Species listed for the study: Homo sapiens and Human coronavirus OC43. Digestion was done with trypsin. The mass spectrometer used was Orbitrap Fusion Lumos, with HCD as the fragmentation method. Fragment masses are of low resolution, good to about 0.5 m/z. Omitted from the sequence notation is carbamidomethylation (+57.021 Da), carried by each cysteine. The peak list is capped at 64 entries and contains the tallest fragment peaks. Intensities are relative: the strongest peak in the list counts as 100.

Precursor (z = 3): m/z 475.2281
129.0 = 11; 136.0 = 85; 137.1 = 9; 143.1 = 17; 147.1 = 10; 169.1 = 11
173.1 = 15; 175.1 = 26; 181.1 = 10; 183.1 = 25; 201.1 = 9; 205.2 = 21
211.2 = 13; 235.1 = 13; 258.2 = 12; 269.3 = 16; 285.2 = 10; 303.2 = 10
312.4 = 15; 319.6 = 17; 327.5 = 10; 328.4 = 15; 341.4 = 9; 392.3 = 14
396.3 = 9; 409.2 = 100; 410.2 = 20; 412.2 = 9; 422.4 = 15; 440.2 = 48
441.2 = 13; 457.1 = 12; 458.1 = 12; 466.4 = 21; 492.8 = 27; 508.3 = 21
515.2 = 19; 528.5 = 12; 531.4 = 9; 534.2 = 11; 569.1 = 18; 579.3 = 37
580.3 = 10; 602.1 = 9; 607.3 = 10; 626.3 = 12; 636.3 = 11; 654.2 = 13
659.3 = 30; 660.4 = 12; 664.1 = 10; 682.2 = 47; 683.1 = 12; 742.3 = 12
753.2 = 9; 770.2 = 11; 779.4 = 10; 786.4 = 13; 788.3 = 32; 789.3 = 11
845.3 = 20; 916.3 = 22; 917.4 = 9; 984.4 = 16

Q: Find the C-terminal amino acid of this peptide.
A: Residue: arginine (R).

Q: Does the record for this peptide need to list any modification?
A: No reportable modification.

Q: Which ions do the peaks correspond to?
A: y1 175.1 | y3 409.2 | y3++ 205.2 | y4 508.3 | y5 579.3 | y6 742.3 | b6 569.1 | b6++ 285.2 | b7 682.2 | b8 845.3 | b9 916.3 | imm(Y) 136.0 | y3 iso1 410.2 | y5 iso1 580.3 | b7 iso1 683.1 | b9 iso1 917.4

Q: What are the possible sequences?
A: GGHSDDLYAVPHR (almost certain, 99%)

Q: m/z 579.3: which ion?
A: Peak m/z 579.3 -> y5: the last 5 residues (AVPHR), charge 1+.

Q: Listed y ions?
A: y1, y3, y4, y5 and y6.

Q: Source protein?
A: Centrosomal protein of 89 kDa (CEP89, Q96ST8, Homo sapiens), residues 150 to 162.

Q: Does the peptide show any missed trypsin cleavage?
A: Zero.